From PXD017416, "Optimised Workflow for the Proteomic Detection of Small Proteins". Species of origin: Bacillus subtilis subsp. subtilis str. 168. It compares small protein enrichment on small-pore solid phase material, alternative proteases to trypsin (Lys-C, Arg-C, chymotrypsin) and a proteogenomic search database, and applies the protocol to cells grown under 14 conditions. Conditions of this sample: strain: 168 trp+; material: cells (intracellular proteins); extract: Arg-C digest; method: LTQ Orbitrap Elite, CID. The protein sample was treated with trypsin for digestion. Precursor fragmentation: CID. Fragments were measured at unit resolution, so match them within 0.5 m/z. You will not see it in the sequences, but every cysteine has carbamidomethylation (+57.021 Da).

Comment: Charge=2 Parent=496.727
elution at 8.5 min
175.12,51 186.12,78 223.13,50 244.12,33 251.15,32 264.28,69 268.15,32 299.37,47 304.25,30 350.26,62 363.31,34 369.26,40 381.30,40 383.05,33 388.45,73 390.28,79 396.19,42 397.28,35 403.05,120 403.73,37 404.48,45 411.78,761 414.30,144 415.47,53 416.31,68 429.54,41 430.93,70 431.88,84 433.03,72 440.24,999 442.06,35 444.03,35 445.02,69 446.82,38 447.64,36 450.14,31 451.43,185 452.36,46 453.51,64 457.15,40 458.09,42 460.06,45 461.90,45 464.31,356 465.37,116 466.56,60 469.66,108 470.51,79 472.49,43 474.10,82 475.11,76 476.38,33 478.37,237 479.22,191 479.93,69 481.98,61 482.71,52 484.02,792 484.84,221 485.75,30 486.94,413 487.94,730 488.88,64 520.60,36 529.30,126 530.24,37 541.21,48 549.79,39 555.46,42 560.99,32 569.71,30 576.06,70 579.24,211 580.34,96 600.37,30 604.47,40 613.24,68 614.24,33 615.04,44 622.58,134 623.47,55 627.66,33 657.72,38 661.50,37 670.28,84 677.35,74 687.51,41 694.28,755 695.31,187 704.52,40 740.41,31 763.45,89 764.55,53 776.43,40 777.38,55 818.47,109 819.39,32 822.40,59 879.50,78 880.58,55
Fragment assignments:
mz,ion
175.12,y1
304.25,y2
464.31,y3
579.24,y4
694.28,y5
822.40,y6
411.78,y6^2+
879.50,y7
440.24,y7^2+
414.30,b4
529.30,b5
818.47,b7
487.94,precursor-H2O^2+
415.47,b4 isotope
465.37,y3 isotope
530.24,b5 isotope
580.34,y4 isotope
695.31,y5 isotope
819.39,b7 isotope
880.58,y7 isotope
Rank 1: LGKDDCER
Chance of being right: 99%
Modified residues: only the fixed ones
Elemental formula: C38H65N13O16S
Calculated monoisotopic mass: 991.4393 Da
Explained intensity: 46%
Backbone bonds with an ion: 7 of 7
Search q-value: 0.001
Measured neutral mass: 991.439 Da